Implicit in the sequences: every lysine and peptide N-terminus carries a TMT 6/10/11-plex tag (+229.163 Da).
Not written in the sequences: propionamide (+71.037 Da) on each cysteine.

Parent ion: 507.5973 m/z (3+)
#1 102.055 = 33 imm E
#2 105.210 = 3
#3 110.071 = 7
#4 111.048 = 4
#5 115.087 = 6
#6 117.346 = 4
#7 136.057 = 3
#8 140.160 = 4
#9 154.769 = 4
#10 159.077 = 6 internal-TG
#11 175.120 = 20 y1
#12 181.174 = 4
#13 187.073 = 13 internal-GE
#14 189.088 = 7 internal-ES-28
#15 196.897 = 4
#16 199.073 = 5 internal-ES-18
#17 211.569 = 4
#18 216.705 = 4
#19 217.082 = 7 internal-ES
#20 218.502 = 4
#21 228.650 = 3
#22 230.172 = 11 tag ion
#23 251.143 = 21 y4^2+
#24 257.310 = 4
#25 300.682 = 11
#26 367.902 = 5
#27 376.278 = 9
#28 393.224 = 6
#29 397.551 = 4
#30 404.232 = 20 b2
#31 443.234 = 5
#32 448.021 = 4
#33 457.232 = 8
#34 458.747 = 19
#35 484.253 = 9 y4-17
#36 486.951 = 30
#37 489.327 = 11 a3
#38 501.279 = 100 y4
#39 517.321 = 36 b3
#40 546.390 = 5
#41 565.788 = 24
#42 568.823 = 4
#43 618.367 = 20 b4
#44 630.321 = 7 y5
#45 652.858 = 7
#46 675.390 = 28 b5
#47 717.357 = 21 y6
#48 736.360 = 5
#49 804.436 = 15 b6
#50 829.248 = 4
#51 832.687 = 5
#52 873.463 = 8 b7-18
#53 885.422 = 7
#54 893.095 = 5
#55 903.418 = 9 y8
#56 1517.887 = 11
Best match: SSLTGESEPQTR 0.99
Formula: C59[13C]4H106N17[15N]O25
Theoretical neutral mass: 1519.7681 Da
Precursor error: +1.3 ppm
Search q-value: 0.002
Peptide ends: one end was not made by the enzyme
Stretches of unproven order: S1-S2, P9-T11

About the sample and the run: Sample: Mus musculus. Conditions of this sample: material: brain myelin; mixed conditions: wild type and FA2H knockout at 6, 13 and 17 months. enzyme=trypsin. The experiment used LTQ Orbitrap Velos as its mass spectrometer. Note that fragments of known charge are reported as if singly charged.